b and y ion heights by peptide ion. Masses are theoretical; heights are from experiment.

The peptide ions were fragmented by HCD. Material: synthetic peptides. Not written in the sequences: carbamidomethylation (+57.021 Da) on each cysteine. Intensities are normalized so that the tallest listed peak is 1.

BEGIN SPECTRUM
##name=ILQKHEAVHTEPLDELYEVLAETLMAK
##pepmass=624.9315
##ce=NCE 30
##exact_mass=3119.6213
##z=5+
147.113 | 0.08 [y1]
218.150 | 0.08 [y2]
227.175 | 0.21 [b2]
349.190 | 0.13 [y3]
438.747 | 0.06 [y8 2+]
461.917 | 0.06 [b12 3+]
462.274 | 0.10 [y4]
488.281 | 0.04 [y9 2+]
537.954 | 0.09 [b14 3+]
563.322 | 0.12 [y5]
580.969 | 0.20 [b15 3+]
618.663 | 0.14 [b16 3+]
643.846 | 0.08 [b11 2+]
673.018 | 0.08 [b17 3+]
692.365 | 0.38 [y6]
692.373 | 0.38 [b12 2+]
716.032 | 0.07 [b18 3+]
748.915 | 0.12 [b13 2+]
763.402 | 0.68 [y7]
806.428 | 0.27 [b14 2+]
810.429 | 0.04 [b21 3+]
870.949 | 0.95 [b15 2+]
876.486 | 0.41 [y8]
927.491 | 1.00 [b16 2+]
975.554 | 0.10 [y9]
1009.023 | 0.12 [b17 2+]
1073.544 | 0.21 [b18 2+]
1104.597 | 0.06 [y10]
END SPECTRUM

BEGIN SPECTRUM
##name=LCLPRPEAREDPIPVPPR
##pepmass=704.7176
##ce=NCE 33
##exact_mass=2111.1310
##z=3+
175.119 | 0.26 [y1]
274.122 | 0.12 [b2]
283.176 | 0.04 [y5 2+]
369.224 | 0.12 [y3]
547.300 | 0.04 [b9 2+]
565.346 | 0.16 [y5]
623.849 | 0.10 [y11 2+]
669.335 | 1.00 [b11 2+]
736.896 | 0.05 [y13 2+]
774.404 | 0.10 [b13 2+]
775.482 | 0.75 [y7]
866.455 | 0.10 [b7]
969.517 | 0.05 [b17 2+]
END SPECTRUM

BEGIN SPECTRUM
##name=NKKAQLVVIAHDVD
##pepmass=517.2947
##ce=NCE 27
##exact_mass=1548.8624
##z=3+
134.045 | 0.33 [y1]
233.113 | 0.07 [y2]
243.145 | 0.19 [b2]
335.164 | 0.08 [y6 2+]
342.214 | 0.28 [b6 2+]
384.698 | 0.13 [y7 2+]
391.748 | 0.52 [b7 2+]
442.277 | 0.11 [b4]
485.199 | 0.28 [y4]
556.236 | 0.40 [y5]
570.336 | 0.09 [b5]
601.872 | 0.06 [b11 2+]
654.370 | 0.13 [y12 2+]
659.385 | 0.25 [b12 2+]
669.320 | 0.57 [y6]
683.420 | 0.18 [b6]
708.920 | 0.12 [b13 2+]
768.389 | 1.00 [y7]
782.488 | 0.13 [b7]
867.457 | 0.16 [y8]
END SPECTRUM

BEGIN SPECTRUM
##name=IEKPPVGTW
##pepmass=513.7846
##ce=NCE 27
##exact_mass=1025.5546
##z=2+
205.097 | 0.47 [y1]
243.134 | 0.38 [b2]
306.145 | 0.14 [y2]
363.166 | 0.03 [y3]
371.229 | 0.02 [b3]
411.740 | 0.03 [b8 2+]
468.282 | 0.02 [b4]
559.287 | 0.04 [y5]
656.340 | 0.57 [y6]
664.403 | 0.11 [b6]
721.424 | 0.09 [b7]
784.435 | 1.00 [y7]
822.472 | 0.28 [b8]
913.478 | 0.66 [y8]
END SPECTRUM

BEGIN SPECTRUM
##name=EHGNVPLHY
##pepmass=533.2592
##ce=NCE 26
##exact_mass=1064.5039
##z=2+
182.081 | 0.05 [y1]
267.109 | 1.00 [b2]
317.651 | 0.03 [b6 2+]
319.140 | 0.84 [y2]
324.130 | 0.11 [b3]
374.193 | 0.01 [b7 2+]
432.224 | 0.06 [y3]
438.173 | 0.09 [b4]
442.722 | 0.90 [b8 2+]
468.738 | 0.63 [y8 2+]
529.277 | 0.90 [y4]
537.242 | 0.35 [b5]
628.345 | 0.12 [y5]
634.294 | 0.02 [b6]
742.388 | 0.07 [y6]
747.378 | 0.30 [b7]
799.410 | 0.70 [y7]
884.437 | 0.01 [b8]
936.469 | 0.01 [y8]
END SPECTRUM

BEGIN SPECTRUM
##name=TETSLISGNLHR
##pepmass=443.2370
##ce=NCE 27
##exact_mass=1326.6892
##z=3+
175.119 | 0.18 [y1]
231.098 | 0.47 [b2]
298.667 | 0.06 [y5 2+]
312.178 | 0.13 [y2]
342.183 | 0.26 [y6 2+]
398.725 | 0.18 [y7 2+]
425.262 | 0.16 [y3]
455.267 | 0.19 [y8 2+]
498.783 | 0.16 [y9 2+]
532.261 | 0.20 [b5]
539.305 | 0.11 [y4]
549.307 | 0.40 [y10 2+]
596.326 | 0.22 [y5]
683.358 | 1.00 [y6]
796.442 | 0.42 [y7]
END SPECTRUM

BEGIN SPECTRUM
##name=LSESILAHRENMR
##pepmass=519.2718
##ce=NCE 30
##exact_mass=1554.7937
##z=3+
175.119 | 0.05 [y1]
201.123 | 0.10 [b2]
417.198 | 0.01 [b4]
420.202 | 0.01 [y3]
421.706 | 0.01 [y6 2+]
457.225 | 0.06 [y7 2+]
513.767 | 0.13 [y8 2+]
570.309 | 0.10 [y9 2+]
613.825 | 0.37 [y10 2+]
678.346 | 0.62 [y11 2+]
691.348 | 0.01 [b12 2+]
721.862 | 1.00 [y12 2+]
END SPECTRUM

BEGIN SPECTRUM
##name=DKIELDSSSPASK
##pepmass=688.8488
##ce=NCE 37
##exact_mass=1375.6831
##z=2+
147.113 | 0.10 [y1]
234.145 | 0.33 [y2]
244.129 | 0.55 [b2]
305.182 | 0.09 [y3]
357.213 | 0.35 [b3]
402.235 | 1.00 [y4]
486.256 | 0.12 [b4]
489.267 | 0.21 [y5]
576.299 | 0.11 [y6]
599.340 | 0.04 [b5]
631.335 | 0.02 [y12 2+]
663.331 | 0.32 [y7]
714.367 | 0.03 [b6]
778.358 | 0.32 [y8]
801.399 | 0.01 [b7]
888.431 | 0.01 [b8]
891.442 | 0.31 [y9]
975.463 | 0.03 [b9]
1020.484 | 0.44 [y10]
1133.568 | 0.22 [y11]
1143.553 | 0.01 [b11]
END SPECTRUM

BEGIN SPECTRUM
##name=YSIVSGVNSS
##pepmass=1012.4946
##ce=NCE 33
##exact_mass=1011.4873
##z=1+
106.050 | 0.01 [y1]
193.082 | 0.11 [y2]
251.103 | 1.00 [b2]
307.125 | 0.48 [y3]
364.187 | 0.72 [b3]
406.193 | 0.11 [y4]
463.255 | 0.23 [b4]
550.247 | 0.13 [y6]
607.309 | 0.22 [b6]
649.315 | 0.08 [y7]
706.377 | 0.07 [b7]
820.420 | 0.01 [b8]
907.452 | 0.01 [b9]
END SPECTRUM

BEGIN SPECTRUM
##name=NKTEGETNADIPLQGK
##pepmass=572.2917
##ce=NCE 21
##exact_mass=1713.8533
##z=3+
147.113 | 0.02 [y1]
204.134 | 0.07 [y2]
243.145 | 0.03 [b2]
271.668 | 0.20 [y5 2+]
328.211 | 0.04 [y6 2+]
332.193 | 0.04 [y3]
344.193 | 0.02 [b3]
380.677 | 0.02 [b7 2+]
421.243 | 0.03 [y8 2+]
437.699 | 0.09 [b8 2+]
473.217 | 0.19 [b9 2+]
478.264 | 0.04 [y9 2+]
528.788 | 0.05 [y10 2+]
530.257 | 0.02 [b5]
530.731 | 0.32 [b10 2+]
542.330 | 1.00 [y5]
587.273 | 0.12 [b11 2+]
655.414 | 0.13 [y6]
659.299 | 0.11 [b6]
760.347 | 0.07 [b7]
770.441 | 0.30 [y7]
841.478 | 0.11 [y8]
874.390 | 0.07 [b8]
945.427 | 0.03 [b9]
955.521 | 0.03 [y9]
1060.454 | 0.19 [b10]
1173.538 | 0.06 [b11]
END SPECTRUM

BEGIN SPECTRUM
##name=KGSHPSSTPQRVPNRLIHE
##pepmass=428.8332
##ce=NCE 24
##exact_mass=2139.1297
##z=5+
148.060 | 0.39 [y1]
205.611 | 0.12 [b4 2+]
285.119 | 0.07 [y2]
297.653 | 0.03 [b6 2+]
391.693 | 0.02 [b8 2+]
410.215 | 1.00 [b4]
439.746 | 0.08 [y7 2+]
453.593 | 0.05 [y11 3+]
487.276 | 0.02 [y12 3+]
489.280 | 0.03 [y8 2+]
516.286 | 0.30 [y13 3+]
545.297 | 0.47 [y14 3+]
577.648 | 0.61 [y15 3+]
619.346 | 0.06 [b17 3+]
623.334 | 0.04 [y16 3+]
679.886 | 0.11 [y11 2+]
730.410 | 0.02 [y12 2+]
773.926 | 0.05 [y13 2+]
817.442 | 0.06 [y14 2+]
END SPECTRUM

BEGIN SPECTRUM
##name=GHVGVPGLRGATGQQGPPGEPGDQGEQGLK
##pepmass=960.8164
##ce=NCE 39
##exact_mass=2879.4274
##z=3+
147.113 | 0.07 [y1]
195.088 | 1.00 [b2]
260.197 | 0.03 [y2]
294.156 | 0.27 [b3]
317.218 | 0.10 [y3]
351.178 | 0.34 [b4]
445.277 | 0.08 [y4]
450.246 | 0.14 [b5]
514.754 | 0.02 [y10 2+]
547.299 | 0.01 [b6]
574.320 | 0.03 [y5]
631.341 | 0.08 [y6]
656.312 | 0.01 [y13 2+]
704.839 | 0.03 [y14 2+]
759.400 | 0.08 [y7]
785.416 | 0.01 [b17 2+]
874.427 | 0.03 [y8]
931.448 | 0.04 [y9]
1028.501 | 0.26 [y10]
1157.543 | 0.02 [y11]
1214.565 | 0.03 [y12]
1216.102 | 0.02 [y25 2+]
1287.692 | 0.02 [b14]
1311.618 | 0.07 [y13]
1408.670 | 0.02 [y14]
1415.750 | 0.02 [b15]
1465.692 | 0.02 [y15]
1472.772 | 0.04 [b16]
END SPECTRUM

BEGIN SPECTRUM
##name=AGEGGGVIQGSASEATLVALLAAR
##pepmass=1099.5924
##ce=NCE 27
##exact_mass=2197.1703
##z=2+
129.066 | 0.01 [b2]
175.119 | 0.10 [y1]
246.156 | 0.16 [y2]
258.108 | 0.03 [b3]
315.130 | 0.03 [b4]
317.193 | 0.37 [y3]
372.151 | 0.02 [b5]
429.173 | 0.10 [b6]
430.277 | 0.32 [y4]
528.241 | 0.75 [b7]
543.361 | 0.22 [y5]
614.398 | 0.53 [y6]
641.325 | 0.62 [b8]
713.467 | 0.27 [y7]
769.384 | 0.44 [b9]
779.433 | 0.04 [y16 2+]
826.405 | 0.11 [b10]
826.551 | 0.14 [y8]
835.975 | 0.05 [y17 2+]
913.437 | 0.11 [b11]
914.020 | 0.01 [y19 2+]
927.599 | 0.19 [y9]
942.531 | 0.02 [y20 2+]
971.042 | 0.07 [y21 2+]
984.474 | 0.12 [b12]
998.636 | 0.27 [y10]
1035.563 | 0.02 [y22 2+]
1064.074 | 0.02 [y23 2+]
1071.506 | 0.05 [b13]
1127.678 | 0.17 [y11]
1200.549 | 0.06 [b14]
1214.710 | 0.40 [y12]
1271.586 | 0.05 [b15]
1285.747 | 0.29 [y13]
1372.779 | 0.24 [y14]
1429.801 | 1.00 [y15]
1485.718 | 0.04 [b17]
1557.859 | 0.81 [y16]
1584.786 | 0.07 [b18]
1655.823 | 0.03 [b19]
1670.944 | 0.48 [y17]
1768.908 | 0.03 [b20]
1770.012 | 0.05 [y18]
1827.033 | 0.01 [y19]
1881.992 | 0.02 [b21]
1953.029 | 0.01 [b22]
END SPECTRUM

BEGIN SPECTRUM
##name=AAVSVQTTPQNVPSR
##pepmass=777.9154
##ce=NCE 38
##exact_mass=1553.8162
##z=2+
143.081 | 0.18 [b2]
175.119 | 0.55 [y1]
242.150 | 0.29 [b3]
329.182 | 0.28 [b4]
359.204 | 0.79 [y3]
458.272 | 0.08 [y4]
572.315 | 0.16 [y5]
797.426 | 1.00 [y7]
898.474 | 0.40 [y8]
999.522 | 0.65 [y9]
1127.580 | 0.62 [y10]
1226.649 | 0.13 [y11]
1313.681 | 0.24 [y12]
END SPECTRUM